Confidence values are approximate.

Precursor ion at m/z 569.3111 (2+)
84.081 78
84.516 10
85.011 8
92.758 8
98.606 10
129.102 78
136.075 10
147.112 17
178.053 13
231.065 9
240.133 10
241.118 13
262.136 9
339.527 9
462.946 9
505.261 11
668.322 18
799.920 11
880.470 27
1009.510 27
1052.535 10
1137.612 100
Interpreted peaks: precursor 1137.612, y1-H2O 129.102, imm(K-NH3) 84.081, y8 1009.510, y7 880.470, y5 668.322, y1 147.112, b2-NH3 241.118, y4 505.261, b2-H2O 240.133, imm(Y) 136.075, y2 262.136
Candidate: KEVLYDKDK [firm]
Chemical formula: C51H84N12O17; Calculated mass: 1136.6077 Da; Bond coverage: 6 of 8; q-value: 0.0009; Precursor neutral mass: 1136.608 Da

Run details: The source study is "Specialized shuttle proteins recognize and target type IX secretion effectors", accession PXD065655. organism=Flavobacterium johnsoniae. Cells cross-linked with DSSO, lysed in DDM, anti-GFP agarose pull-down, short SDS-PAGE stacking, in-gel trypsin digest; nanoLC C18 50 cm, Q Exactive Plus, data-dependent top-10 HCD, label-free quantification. Recorded for this sample: strain: CJ1827 (streptomycin-resistant derivative of ATCC 17061); material: cell lysate; medium: Casitone Yeast Extract (CYE); extract: anti-GFP co-immunoprecipitation after DSSO cross-linking. Enzyme: trypsin. Data acquired on Q Exactive Plus. Fragment peaks have been charge-reduced to 1+ wherever their charge could be determined.